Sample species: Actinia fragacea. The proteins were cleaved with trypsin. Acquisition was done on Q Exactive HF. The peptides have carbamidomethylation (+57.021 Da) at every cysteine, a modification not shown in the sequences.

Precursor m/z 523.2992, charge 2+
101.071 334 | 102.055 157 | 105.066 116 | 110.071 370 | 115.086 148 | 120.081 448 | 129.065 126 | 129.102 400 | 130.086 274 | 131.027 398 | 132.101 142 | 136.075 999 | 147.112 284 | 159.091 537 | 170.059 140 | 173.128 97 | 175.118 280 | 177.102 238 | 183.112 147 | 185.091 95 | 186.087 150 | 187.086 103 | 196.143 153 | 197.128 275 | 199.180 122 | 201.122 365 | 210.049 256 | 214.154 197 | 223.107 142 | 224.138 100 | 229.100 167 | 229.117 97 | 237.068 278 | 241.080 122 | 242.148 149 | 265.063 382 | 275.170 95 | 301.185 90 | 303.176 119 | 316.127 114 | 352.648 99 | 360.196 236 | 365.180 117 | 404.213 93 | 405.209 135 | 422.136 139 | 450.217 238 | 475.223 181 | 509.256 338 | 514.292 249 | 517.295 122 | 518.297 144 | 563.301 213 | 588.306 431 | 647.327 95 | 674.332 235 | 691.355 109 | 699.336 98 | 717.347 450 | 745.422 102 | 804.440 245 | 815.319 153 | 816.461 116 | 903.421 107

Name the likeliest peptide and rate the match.
QLLQLSSEK (near certain)

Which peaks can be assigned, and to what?
101.071 [a1], 102.055 [imm. E], 129.102 [y1-H2O], 130.086 [y1-NH3], 147.112 [y1], 214.154 [a2], 224.138 [b2-H2O], 242.148 [b2], 450.217 [y4], 514.292 [prec-H2O(2+)], 563.301 [y5], 674.332 [y6-NH3], 691.355 [y6], 804.440 [y7]